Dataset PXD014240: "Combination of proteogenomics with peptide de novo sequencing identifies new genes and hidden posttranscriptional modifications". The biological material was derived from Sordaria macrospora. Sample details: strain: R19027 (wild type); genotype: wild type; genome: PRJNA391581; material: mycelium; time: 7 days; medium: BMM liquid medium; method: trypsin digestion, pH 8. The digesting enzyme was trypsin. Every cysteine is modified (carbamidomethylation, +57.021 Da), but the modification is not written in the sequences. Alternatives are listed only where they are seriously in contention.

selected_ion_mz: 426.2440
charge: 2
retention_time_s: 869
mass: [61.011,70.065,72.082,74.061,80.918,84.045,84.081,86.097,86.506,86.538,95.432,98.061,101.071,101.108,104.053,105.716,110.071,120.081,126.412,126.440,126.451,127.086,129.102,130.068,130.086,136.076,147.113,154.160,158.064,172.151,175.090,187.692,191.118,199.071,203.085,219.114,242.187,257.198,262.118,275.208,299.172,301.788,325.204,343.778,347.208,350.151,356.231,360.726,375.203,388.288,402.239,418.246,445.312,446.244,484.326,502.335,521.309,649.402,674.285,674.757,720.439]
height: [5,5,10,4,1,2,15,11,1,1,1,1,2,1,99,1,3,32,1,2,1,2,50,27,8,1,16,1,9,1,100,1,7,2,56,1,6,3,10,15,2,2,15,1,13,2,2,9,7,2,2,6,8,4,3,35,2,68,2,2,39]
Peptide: MAFGGLKK
Match confidence: near certain
Mods: none; Precursor error: -0.1 ppm; Intensity explained: 83%; Cleavages seen: 7 of 7; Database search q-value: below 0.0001; Protein: Cytochrome c (SMACR_02491, A0A8S8ZN55); Position in protein: 1-8; Protein's organism: Sordaria macrospora; Neutral mass: 850.473 Da; Order not fixed by the main ion series: none
Peak labels:
- 84.081: imm K-NH3
- 86.097: imm L/I
- 101.108: imm K
- 104.053: imm M
- 120.081: imm F
- 129.102: y1-H2O
- 130.086: y1-NH3
- 147.113: y1
- 175.090: a2
- 191.118: int AF-CO
- 203.085: b2
- 219.114: int AF
- 242.187: int LK
- 257.198: y2-H2O
- 262.118: int FGG
- 275.208: y2
- 325.204: y6++
- 350.151: b3
- 356.231: int GGLK
- 360.726: y7++
- 375.203: int FGGL
- 388.288: y3
- 445.312: y4
- 502.335: y5
- 649.402: y6
- 720.439: y7